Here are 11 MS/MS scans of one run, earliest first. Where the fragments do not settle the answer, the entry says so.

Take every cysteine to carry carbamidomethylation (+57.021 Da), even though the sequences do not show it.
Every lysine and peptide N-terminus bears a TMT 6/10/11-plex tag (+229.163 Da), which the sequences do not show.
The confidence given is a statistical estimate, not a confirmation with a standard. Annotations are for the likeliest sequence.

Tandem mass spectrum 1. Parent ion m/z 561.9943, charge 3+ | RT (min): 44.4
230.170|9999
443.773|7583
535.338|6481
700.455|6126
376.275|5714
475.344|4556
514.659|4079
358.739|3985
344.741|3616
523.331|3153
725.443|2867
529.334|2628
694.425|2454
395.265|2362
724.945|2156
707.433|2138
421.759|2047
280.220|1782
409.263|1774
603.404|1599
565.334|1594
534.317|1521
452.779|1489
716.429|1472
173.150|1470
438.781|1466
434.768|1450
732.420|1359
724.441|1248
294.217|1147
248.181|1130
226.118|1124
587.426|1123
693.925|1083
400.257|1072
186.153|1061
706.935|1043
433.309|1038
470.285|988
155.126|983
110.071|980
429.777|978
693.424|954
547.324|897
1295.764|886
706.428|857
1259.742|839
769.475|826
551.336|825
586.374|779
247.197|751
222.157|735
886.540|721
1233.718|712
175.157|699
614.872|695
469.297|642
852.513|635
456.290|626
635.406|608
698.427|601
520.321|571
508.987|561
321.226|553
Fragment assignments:
230.170,whole tag
294.217,b1++
358.739,b2++
376.275,y1+
400.257,b3-H2O++
409.263,b3++
443.773,b4-H3PO4++
475.344,y2+
529.334,prec-H3PO4+++
586.374,y3-NH3+
587.426,b1+
603.404,y3+
700.455,y4+
769.475,y5-H3PO4+
886.540,b4-H3PO4+
Shortlist: {"KETS[Phospho]PQVK": "95%", "KET[Phospho]SPQVK": "5%"}
The peaks do not settle the modification site.

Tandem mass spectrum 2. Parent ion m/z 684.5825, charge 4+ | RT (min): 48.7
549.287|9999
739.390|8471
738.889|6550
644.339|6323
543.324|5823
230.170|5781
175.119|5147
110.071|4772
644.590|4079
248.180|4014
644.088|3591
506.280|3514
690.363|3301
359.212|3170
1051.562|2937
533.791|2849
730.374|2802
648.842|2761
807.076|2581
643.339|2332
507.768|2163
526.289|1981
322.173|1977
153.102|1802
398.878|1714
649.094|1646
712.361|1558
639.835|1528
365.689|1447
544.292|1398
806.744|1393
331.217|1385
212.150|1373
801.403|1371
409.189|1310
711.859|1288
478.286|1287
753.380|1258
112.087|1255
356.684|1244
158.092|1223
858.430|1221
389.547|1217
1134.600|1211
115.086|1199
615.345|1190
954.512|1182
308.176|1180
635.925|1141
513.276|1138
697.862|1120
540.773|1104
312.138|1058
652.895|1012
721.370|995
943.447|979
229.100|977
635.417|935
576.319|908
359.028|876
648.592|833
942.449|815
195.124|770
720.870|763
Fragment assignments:
110.071,imm. H
112.087,imm. R-NH3
158.092,y1-NH3+
175.119,y1+
229.100,int. PM
230.170,whole tag
322.173,b3++
331.217,a1+
356.684,b4-H2O++
359.212,b1+
365.689,b4++
478.286,a2+
506.280,b2+
507.768,b7++
543.324,y5+
549.287,b8-H3PO4++
615.345,a3+
643.339,b3+
711.859,b11-H3PO4++
712.361,b4-H2O+
730.374,b4+
801.403,b5+
858.430,b6+
954.512,y9-NH3+
1051.562,y10-NH3+
Shortlist: {"EFHSAGRT[Phospho]PPMM[Oxidation]PGSQRPLSAR": "60%", "EFHSAGRT[Phospho]PPM[Oxidation]MPGSQRPLSAR": "40%"}
The peaks do not settle the modification site.

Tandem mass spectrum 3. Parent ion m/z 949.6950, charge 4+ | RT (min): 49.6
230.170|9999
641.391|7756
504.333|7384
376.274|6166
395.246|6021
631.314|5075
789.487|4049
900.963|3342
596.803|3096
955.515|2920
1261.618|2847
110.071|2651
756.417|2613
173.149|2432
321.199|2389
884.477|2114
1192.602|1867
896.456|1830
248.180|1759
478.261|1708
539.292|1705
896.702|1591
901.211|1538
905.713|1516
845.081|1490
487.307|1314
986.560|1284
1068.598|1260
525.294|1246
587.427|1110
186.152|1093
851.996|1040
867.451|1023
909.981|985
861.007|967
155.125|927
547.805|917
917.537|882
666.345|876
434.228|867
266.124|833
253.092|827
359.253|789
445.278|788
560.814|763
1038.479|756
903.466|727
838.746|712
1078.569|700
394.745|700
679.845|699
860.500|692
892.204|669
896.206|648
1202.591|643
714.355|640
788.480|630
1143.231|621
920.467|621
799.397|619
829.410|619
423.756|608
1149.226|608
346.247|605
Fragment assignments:
110.071,imm. H
230.170,whole tag
253.092,int. DH
266.124,int. HQ
321.199,y3++
376.274,y1+
395.246,b3++
423.756,b4++
434.228,y5-NH3++
478.261,y6++
487.307,y2-NH3+
504.333,y2+
539.292,b6++
587.427,b1+
596.803,b7++
631.314,b8-H3PO4++
641.391,y3+
679.845,b9-H3PO4++
756.417,y4+
789.487,b3+
867.451,y5-NH3+
884.477,y5+
917.537,b5+
955.515,y6+
1068.598,y7+
1192.602,b7+
1261.618,b8-H3PO4+
Shortlist: {"KSDGACDS[Phospho]PSS[Phospho]DKENSSQIAQDHQK": "35%", "KSDGACDS[Phospho]PSSDKENSS[Phospho]QIAQDHQK": "20%", "KSDGACDS[Phospho]PS[Phospho]SDKENSSQIAQDHQK": "20%", "KSDGACDS[Phospho]PSSDKENS[Phospho]SQIAQDHQK": "20%"}
The peaks do not settle the modification site.

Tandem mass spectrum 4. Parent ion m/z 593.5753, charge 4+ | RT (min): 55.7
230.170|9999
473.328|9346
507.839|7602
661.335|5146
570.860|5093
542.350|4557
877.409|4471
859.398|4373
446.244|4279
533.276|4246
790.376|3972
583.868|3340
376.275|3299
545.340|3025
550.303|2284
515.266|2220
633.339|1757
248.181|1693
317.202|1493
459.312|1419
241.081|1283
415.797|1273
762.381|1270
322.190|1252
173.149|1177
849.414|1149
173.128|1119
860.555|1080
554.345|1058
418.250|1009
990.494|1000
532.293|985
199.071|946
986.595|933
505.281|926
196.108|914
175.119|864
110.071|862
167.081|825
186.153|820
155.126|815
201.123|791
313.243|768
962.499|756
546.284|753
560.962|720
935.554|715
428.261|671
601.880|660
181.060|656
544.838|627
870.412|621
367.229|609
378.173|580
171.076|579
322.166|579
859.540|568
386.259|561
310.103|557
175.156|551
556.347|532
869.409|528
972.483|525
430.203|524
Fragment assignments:
173.128,int. SL-CO
201.123,int. SL
230.170,whole tag
317.202,b1+
376.275,y1+
415.797,y3++
418.250,a2+
446.244,b2+
459.312,y4++
473.328,y2+
505.281,a3+
507.839,y5++
515.266,b3-H2O+
533.276,b3+
542.350,y6-H3PO4++
633.339,a4+
661.335,b4+
762.381,a5+
790.376,b5+
849.414,a6+
859.398,b6-H2O+
877.409,b6+
962.499,a7+
972.483,b7-H2O+
990.494,b7+
Shortlist: {"SESQESLVTS[Phospho]PSKPK": "95%"}

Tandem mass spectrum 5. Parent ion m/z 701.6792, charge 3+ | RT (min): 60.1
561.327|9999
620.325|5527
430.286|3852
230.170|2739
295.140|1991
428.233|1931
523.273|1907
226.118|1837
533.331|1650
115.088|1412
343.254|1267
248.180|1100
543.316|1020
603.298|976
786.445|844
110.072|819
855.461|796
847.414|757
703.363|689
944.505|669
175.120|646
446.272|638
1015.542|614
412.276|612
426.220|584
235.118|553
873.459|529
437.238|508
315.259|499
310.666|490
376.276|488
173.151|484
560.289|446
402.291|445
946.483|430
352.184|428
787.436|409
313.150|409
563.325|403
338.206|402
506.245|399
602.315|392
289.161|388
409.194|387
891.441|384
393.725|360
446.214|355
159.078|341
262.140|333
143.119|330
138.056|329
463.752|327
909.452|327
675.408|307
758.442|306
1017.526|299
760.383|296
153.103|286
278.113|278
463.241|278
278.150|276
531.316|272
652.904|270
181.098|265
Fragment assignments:
110.072,imm. H
159.078,int. SA
175.120,y1+
226.118,int. PQ
230.170,whole tag
235.118,int. PH
262.140,y4++
289.161,y2+
295.140,int. PQS-H2O
310.666,y5++
313.150,int. PQS
315.259,a1+
343.254,b1+
352.184,y6-H3PO4++
402.291,a2+
409.194,y3-NH3+
412.276,b2-H2O+
426.220,y3+
430.286,b2+
446.214,int. PPHN
506.245,y4-NH3+
523.273,y4+
533.331,a3+
543.316,b3-H2O+
561.327,b3+
603.298,y5-NH3+
620.325,y5+
703.363,y6-H3PO4+
855.461,b6-H2O+
891.441,y8-H3PO4+
944.505,b7+
1015.542,b8+
Shortlist: {"LSMPQSAAVSTT[Phospho]PPHNR": "98%"}

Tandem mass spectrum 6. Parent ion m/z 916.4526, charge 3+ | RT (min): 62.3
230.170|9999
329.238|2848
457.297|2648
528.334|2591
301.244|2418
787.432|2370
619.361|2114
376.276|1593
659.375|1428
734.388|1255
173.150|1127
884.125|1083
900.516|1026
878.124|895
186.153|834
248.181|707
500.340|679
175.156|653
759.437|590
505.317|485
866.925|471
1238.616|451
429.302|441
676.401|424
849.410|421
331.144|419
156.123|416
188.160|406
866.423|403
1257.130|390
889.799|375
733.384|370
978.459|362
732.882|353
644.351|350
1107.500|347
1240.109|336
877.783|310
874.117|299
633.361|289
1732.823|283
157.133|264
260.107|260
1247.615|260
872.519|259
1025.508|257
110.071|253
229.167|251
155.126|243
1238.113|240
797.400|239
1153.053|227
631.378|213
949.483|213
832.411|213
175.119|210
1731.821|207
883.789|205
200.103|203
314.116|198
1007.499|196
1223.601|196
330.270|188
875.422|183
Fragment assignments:
200.103,int. QA
230.170,whole tag
260.107,int. MQ
301.244,a1+
329.238,b1+
331.144,int. QAM
376.276,y1+
429.302,a2+
457.297,b2+
500.340,a3+
505.317,y2+
528.334,b3+
619.361,y3+
631.378,a4+
659.375,b4+
732.882,y8++
733.384,y8++ M+1
734.388,y4+
759.437,a5+
787.432,b5+
797.400,y9++
849.410,y5+
872.519,a6+
875.422,y11-H3PO4++
883.789,prec-H3PO4+++
900.516,b6+
978.459,y6+
1107.500,y7+
Shortlist: {"VQAMQISS[Phospho]EKEEDDNEK": "60%", "VQAMQIS[Phospho]SEKEEDDNEK": "40%"}
The peaks do not settle the modification site.

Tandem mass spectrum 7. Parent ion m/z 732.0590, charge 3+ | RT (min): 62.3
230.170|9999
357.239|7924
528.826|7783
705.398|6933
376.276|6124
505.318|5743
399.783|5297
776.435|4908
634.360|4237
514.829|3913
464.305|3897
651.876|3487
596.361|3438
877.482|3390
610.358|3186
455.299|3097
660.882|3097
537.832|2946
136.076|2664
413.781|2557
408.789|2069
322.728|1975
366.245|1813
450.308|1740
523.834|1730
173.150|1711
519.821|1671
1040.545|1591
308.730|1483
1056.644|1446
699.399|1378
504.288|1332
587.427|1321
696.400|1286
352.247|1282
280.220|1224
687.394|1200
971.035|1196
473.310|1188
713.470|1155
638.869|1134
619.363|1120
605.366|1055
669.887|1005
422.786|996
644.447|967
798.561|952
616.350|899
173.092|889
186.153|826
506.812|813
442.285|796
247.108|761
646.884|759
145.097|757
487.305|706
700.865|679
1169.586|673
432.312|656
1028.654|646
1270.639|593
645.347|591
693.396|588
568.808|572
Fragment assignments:
136.076,imm. Y
145.097,int. TA-CO
173.092,int. TA
230.170,whole tag
322.728,b2++
357.239,b3-H3PO4++
376.276,y1+
413.781,b4-H3PO4++
464.305,b5-H3PO4++
487.305,y2-H2O+
504.288,b5-H2O++
505.318,y2+
528.826,b6-H3PO4++
568.808,b6-H2O++
587.427,b1+
610.358,b7-H3PO4++
616.350,y3-H2O+
634.360,y3+
644.447,b2+
660.882,b8-H3PO4++
696.400,b9-H3PO4++
699.399,prec-H3PO4+++
700.865,b8-H2O++
705.398,y4+
713.470,b3-H3PO4+
776.435,y5+
877.482,y6+
1040.545,y7+
1056.644,b6-H3PO4+
1169.586,y8+
1270.639,y9+
Shortlist: {"KGS[Phospho]ITEYTAAEEK": "90%", "KGSIT[Phospho]EYTAAEEK": "10%"}
The peaks do not settle the modification site.

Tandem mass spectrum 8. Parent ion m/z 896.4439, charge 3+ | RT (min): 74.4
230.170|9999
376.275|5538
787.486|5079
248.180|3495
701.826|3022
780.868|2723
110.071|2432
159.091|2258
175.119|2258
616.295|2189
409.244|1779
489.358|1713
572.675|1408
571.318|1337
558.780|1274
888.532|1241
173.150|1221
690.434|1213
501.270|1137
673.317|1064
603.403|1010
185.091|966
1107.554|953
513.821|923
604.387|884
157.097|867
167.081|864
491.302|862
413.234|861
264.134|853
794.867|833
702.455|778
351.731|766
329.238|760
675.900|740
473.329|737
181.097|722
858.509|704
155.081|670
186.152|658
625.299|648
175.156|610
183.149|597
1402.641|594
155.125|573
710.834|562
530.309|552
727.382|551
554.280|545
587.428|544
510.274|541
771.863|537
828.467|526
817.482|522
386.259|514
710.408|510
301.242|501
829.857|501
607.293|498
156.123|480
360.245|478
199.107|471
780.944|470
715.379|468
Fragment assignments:
157.097,int. PS-CO
159.091,imm. W
167.081,int. PS-H2O
181.097,int. TP-H2O
185.091,int. PS
199.107,int. TP
230.170,whole tag
351.731,b2++
376.275,y1+
409.244,b3++
489.358,y2+
501.270,b5-H3PO4++
558.780,b6-H3PO4++
587.428,b1+
603.403,y3+
616.295,b7-H3PO4++
673.317,b9-H3PO4++
690.434,y4+
701.826,b10-H3PO4++
702.455,b2+
787.486,y5+
794.867,b11-H3PO4++
817.482,b3+
888.532,y6+
1402.641,b10-H3PO4+
Shortlist: {"KDDS[Phospho]DDDGGGWITPSNIK": "99%"}

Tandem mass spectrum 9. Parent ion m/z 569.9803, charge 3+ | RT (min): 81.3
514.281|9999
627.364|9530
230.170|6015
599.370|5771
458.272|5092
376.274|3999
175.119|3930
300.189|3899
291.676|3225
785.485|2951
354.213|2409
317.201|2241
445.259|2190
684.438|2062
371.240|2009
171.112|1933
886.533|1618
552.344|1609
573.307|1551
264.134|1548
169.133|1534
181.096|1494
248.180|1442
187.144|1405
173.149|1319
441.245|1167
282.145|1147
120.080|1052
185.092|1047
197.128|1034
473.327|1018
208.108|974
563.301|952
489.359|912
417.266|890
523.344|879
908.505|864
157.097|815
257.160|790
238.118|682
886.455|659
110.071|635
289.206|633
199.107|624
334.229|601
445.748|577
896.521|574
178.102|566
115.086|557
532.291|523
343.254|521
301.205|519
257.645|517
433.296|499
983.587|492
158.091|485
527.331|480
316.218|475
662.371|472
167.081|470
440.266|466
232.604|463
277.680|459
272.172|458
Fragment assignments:
157.097,int. SP-CO
158.091,y1-NH3+
167.081,int. SP-H2O
169.133,int. PV-CO
171.112,int. PT-CO
175.119,y1+
181.096,int. PT-H2O
185.092,int. SP
197.128,int. PV
199.107,int. PT
230.170,whole tag
257.160,y2-NH3+
289.206,a1+
317.201,b1+
354.213,y3-NH3+
371.240,y3+
417.266,a2+
441.245,y4-NH3+
445.259,b2+
458.272,y4+
514.281,b3-H3PO4+
627.364,b4-H3PO4+
684.438,y6+
785.485,y7+
886.533,y8+
983.587,y9+
Shortlist: {"SQS[Phospho]LPTTLLSPVR": "99%"}

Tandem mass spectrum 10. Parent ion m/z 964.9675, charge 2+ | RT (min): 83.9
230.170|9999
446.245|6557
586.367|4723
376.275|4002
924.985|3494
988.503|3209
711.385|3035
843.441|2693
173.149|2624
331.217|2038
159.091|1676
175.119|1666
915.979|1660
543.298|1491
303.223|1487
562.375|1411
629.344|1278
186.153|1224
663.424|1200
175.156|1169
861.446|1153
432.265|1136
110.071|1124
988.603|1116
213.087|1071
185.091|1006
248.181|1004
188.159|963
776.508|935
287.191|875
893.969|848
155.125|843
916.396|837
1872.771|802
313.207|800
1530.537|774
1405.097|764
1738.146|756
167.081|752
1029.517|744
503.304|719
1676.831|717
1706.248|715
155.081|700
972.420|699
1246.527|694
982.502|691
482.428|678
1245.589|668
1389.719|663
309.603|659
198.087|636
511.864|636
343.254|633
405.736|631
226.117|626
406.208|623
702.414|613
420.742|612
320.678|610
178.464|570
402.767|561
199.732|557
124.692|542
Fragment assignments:
159.091,imm. W
175.119,y1+
230.170,whole tag
303.223,a1+
331.217,b1+
432.265,b2+
503.304,b3+
586.367,y5+
629.344,b5-H3PO4+
843.441,b7-H3PO4+
915.979,prec-H3PO4++
1029.517,b8-H3PO4+
1245.589,b10-H3PO4+
Shortlist: {"TTAGS[Phospho]VDWTDQLGLR": "95%"}

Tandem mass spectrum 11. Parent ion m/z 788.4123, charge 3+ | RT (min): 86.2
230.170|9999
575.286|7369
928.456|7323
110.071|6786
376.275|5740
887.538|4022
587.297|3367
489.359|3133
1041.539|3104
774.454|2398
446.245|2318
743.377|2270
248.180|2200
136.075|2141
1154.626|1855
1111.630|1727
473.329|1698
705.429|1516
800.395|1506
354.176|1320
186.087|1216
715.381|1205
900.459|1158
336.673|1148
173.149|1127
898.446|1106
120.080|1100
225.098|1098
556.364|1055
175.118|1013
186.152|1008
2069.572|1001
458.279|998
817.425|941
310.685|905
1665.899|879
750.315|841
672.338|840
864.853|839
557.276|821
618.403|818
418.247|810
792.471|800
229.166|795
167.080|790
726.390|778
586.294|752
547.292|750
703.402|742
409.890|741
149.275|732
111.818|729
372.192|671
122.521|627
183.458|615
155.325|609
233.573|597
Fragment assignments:
110.071,imm. H
186.087,int. GQ
225.098,int. SH
230.170,whole tag
354.176,int. PAGQ
376.275,y1+
418.247,a2+
446.245,b2+
489.359,y2+
547.292,a3+
557.276,b3-H2O+
575.286,b3+
618.403,y3+
672.338,b4+
705.429,y4+
715.381,a5+
743.377,b5+
774.454,y5-H3PO4+
800.395,b6+
887.538,y6-H3PO4+
900.459,a7+
928.456,b7+
1041.539,b8+
1111.630,y8-H3PO4+
1154.626,b9+
Shortlist: {"SEEPAGQILSHLS[Phospho]SELK": "95%"}

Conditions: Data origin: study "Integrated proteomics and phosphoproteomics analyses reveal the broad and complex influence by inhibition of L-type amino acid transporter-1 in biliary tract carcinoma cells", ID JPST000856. Sample organism: Homo sapiens. The sample: strain: HuCCT1; material: biliary tract cancer cells; extract: IMAC phosphopeptide enrichment. Enzyme used for proteolysis: trypsin. Instrument for these spectra: Q Exactive.